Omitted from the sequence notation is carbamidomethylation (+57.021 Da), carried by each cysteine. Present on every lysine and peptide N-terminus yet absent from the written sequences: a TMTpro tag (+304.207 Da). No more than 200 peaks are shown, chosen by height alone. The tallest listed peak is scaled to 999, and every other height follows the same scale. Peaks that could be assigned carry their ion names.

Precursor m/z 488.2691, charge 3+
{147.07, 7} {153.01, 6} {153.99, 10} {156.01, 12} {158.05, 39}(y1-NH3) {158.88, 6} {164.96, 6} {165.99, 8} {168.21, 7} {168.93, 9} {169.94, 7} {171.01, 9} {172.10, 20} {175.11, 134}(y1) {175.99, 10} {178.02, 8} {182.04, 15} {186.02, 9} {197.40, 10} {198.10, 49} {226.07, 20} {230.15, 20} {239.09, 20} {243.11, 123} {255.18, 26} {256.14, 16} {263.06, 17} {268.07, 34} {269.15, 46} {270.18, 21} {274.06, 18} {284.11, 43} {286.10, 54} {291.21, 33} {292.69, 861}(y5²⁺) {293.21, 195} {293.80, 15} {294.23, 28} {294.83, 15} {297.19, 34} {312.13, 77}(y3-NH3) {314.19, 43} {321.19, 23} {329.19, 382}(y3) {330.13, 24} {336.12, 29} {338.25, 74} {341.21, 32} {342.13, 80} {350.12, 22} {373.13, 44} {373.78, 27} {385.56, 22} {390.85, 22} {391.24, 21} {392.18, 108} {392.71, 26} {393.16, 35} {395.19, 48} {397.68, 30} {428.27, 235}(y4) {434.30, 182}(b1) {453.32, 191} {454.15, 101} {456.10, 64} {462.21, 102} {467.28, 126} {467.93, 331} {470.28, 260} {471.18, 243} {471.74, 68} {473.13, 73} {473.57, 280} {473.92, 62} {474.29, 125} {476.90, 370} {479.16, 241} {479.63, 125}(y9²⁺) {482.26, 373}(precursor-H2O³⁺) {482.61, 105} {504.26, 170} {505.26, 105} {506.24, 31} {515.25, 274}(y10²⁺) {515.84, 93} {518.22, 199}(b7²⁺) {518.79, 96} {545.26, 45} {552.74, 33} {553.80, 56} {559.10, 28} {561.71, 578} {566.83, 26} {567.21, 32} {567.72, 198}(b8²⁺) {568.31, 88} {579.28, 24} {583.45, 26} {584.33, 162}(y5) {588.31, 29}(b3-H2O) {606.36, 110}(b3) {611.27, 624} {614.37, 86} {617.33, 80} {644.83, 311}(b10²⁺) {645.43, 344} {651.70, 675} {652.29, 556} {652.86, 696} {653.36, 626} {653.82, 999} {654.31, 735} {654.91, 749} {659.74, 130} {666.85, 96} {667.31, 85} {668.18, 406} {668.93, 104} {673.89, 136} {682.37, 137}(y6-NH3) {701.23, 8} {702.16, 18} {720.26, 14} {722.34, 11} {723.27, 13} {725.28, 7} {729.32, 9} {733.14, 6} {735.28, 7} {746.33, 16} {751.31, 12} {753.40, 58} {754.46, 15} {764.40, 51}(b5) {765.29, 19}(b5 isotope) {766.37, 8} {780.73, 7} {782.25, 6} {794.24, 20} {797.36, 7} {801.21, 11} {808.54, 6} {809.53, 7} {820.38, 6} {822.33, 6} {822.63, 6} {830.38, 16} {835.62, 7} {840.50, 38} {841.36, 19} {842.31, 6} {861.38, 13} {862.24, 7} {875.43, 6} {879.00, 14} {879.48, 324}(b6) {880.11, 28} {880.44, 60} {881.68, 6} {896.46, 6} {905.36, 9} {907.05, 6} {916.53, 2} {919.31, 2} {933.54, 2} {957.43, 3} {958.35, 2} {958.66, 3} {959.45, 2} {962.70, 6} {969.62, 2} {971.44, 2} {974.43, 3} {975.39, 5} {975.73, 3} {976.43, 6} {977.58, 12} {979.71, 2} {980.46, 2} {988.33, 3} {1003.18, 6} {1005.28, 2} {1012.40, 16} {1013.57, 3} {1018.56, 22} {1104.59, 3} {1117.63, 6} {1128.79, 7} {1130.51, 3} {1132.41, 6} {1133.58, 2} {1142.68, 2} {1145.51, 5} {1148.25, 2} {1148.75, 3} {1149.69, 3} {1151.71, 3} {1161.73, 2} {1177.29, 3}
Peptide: EATSADRVPGR, probability 99%
Precursor error: -0.4 ppm; Explained intensity: 24%; Taxon: Streptomyces formicae

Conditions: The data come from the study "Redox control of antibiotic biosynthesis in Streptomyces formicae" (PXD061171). The biological source of the sample is Streptomyces formicae. Proteins were proteolysed with trypsin. Fragmentation: CID; instrument: Orbitrap Eclipse. MS2 resolution: low (0.5 m/z tolerance).